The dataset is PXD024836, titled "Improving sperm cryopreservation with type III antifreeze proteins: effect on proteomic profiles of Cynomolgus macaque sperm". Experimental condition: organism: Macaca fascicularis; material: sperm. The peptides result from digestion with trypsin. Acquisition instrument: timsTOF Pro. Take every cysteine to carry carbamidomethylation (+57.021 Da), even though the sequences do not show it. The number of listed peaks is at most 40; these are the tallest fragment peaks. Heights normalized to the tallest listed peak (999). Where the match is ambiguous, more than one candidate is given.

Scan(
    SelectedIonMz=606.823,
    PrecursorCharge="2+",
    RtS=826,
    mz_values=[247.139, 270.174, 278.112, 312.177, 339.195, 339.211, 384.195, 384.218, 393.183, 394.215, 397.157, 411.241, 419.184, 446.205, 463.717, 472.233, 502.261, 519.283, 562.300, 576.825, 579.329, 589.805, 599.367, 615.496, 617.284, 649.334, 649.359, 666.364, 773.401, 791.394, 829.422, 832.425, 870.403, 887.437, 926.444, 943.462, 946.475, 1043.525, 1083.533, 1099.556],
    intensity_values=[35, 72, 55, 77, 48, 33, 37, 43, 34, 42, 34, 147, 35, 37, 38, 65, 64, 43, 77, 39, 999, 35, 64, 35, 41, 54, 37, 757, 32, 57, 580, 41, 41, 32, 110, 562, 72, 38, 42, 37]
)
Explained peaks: 270.174 b3, 278.112 internal NY, 312.177 y2, 384.218 b4, 394.215 y3-NH3, 411.241 y3, 419.184 internal YSPA, 463.717 y8-NH3++, 472.233 y8++, 562.300 y5-NH3, 579.329 y5, 617.284 b6-NH3, 649.334 y6-NH3, 666.364 y6, 829.422 y7, 926.444 y8-NH3, 943.462 y8, 1099.556 y10
Proposed peptide: LGVNYSPAVHR [0.99]
Theoretical neutral mass: 1211.6411 Da | Matched intensity: 80% | Backbone bonds with an ion: 7 of 10